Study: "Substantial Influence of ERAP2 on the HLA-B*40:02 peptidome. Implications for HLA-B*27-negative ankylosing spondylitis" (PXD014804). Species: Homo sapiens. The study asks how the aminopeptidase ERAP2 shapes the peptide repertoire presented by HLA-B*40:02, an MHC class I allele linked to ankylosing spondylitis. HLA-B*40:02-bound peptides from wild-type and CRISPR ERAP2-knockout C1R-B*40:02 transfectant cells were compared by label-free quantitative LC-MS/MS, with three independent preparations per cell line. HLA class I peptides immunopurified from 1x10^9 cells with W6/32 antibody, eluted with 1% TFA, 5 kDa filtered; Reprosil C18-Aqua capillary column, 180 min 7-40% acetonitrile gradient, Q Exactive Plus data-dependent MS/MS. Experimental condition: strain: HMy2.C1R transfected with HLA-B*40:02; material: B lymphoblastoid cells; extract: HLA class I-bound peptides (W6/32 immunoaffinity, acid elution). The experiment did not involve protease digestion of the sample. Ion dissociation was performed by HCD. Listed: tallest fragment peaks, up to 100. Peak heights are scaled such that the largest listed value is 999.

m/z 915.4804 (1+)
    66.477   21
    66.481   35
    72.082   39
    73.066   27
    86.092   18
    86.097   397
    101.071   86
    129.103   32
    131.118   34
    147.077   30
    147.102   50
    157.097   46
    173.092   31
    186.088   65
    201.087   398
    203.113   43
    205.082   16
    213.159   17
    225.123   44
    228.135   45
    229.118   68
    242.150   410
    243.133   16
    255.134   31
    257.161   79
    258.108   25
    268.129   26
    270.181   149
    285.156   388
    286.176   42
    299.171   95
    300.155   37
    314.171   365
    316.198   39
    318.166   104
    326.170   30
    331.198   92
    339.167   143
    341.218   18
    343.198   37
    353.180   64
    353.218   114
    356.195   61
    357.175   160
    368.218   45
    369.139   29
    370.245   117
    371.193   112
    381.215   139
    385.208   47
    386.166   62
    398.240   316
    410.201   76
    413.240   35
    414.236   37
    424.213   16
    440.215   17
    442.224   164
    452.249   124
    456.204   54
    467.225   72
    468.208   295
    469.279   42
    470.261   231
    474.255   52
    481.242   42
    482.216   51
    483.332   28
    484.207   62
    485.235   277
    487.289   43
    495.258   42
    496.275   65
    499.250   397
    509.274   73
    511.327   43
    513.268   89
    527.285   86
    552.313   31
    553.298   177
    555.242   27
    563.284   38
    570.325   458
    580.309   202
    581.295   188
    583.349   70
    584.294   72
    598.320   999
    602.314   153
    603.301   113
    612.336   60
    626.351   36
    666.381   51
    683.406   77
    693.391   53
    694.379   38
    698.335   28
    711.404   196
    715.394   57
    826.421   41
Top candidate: AEIQGVIDA
P(correct): 99%
PTMs: none
Molecular formula: C39H66N10O15
Monoisotopic mass: 914.4709 Da
Matched intensity: 53%
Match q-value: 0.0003
Precursor neutral mass: 914.473 Da
Residues whose order the peaks leave open: A1-E2, D8-A9
Fragment assignments:
* 72.082 = immonium V
* 86.097 = immonium L/I
* 101.071 = immonium Q
* 173.092 = a_2
* 201.087 = b_2
* 205.082 = y_2
* 270.181 = int GVI
* 285.156 = int QGV
* 286.176 = a_3
* 299.171 = int IQG
* 300.155 = y_3-H2O
* 314.171 = b_3
* 318.166 = y_3
* 353.180 = int EIQ-H2O
* 371.193 = int EIQ
* 385.208 = int GVID
* 398.240 = int IQGV
* 474.255 = y_5
* 481.242 = b_5-H2O
* 499.250 = b_5
* 570.325 = a_6
* 580.309 = b_6-H2O
* 581.295 = b_6-NH3
* 598.320 = b_6
* 602.314 = y_6
* 683.406 = a_7
* 693.391 = b_7-H2O
* 694.379 = b_7-NH3
* 711.404 = b_7
* 715.394 = y_7